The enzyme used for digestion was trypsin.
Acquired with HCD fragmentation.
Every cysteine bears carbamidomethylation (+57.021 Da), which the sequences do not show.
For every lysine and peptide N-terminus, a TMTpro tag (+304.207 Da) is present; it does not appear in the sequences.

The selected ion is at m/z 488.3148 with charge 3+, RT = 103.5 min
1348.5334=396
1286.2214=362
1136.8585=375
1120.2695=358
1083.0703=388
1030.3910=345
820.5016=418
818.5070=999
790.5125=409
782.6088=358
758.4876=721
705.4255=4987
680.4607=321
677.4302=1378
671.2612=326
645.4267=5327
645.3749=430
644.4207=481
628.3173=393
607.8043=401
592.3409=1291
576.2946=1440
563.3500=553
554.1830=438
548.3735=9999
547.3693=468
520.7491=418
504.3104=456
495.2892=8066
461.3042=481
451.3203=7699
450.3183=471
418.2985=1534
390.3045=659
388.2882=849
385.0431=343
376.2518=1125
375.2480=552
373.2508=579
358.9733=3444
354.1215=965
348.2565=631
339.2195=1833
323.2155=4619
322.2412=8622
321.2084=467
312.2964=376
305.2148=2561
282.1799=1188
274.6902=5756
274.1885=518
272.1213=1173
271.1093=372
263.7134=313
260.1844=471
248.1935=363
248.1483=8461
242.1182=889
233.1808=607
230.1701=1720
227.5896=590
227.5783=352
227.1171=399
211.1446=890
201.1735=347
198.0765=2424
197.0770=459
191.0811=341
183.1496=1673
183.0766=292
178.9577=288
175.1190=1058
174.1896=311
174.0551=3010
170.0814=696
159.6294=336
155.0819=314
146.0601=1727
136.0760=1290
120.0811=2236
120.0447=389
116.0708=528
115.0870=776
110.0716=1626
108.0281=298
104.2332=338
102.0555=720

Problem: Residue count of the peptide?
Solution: Peptide length = 7 residues.

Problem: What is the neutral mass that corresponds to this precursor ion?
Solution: 1461.923 Da. Working: subtract the proton mass 1.00728 from the m/z, then multiply by 3.

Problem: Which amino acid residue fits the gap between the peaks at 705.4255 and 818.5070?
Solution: Measured gap 113.0815 versus residue mass 113.0841: a match to leucine or isoleucine (L/I).

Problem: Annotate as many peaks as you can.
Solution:
mz,ion
451.3203,y1+ +K
548.3735,y2+ +P
274.6902,y2++
645.4267,y3+ +P
323.2155,y3++
495.2892,b1+ +W(+3.99)
592.3409,b2+ +P
705.4255,b3+ +L
818.5070,b4+ +L
677.4302,a3+
790.5125,a4+
305.2148,whole tag

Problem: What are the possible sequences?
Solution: W(+3.99)PLLPPK
P(correct): 0.90